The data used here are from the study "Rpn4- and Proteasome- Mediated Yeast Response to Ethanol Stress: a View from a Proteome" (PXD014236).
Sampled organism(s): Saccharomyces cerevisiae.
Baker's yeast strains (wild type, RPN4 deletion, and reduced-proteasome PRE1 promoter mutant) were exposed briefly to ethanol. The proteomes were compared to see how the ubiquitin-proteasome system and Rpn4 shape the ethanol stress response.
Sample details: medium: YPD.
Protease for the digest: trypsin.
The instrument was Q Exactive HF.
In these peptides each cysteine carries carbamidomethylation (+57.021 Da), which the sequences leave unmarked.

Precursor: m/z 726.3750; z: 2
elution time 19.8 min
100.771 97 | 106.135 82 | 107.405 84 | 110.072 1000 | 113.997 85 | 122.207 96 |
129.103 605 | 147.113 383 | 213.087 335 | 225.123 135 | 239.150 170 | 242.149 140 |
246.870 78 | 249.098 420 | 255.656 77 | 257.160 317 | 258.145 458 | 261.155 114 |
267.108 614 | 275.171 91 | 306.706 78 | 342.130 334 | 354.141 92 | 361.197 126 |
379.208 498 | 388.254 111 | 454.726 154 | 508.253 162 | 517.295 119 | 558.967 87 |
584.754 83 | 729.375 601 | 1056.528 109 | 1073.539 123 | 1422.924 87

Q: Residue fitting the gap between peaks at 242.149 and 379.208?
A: Gap of 137.059 observed, consistent with residue mass 137.059 for histidine (H).

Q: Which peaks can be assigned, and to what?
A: {"110.072": "imm(H)", "129.103": "y1-H2O", "147.113": "y1", "213.087": "PD internal", "225.123": "b2-NH3", "242.149": "b2", "249.098": "HE-H2O internal", "257.160": "y2-H2O", "258.145": "y2-NH3", "267.108": "HE internal", "275.171": "y2", "342.130": "PDE internal", "354.141": "HES internal", "361.197": "b3-H2O", "379.208": "b3", "388.254": "y3", "508.253": "b4", "517.295": "y4", "729.375": "y6", "1056.528": "y9-NH3", "1073.539": "y9"}

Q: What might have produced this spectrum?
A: LQHESKPDEIQK
Confidence in the match: secure, 99%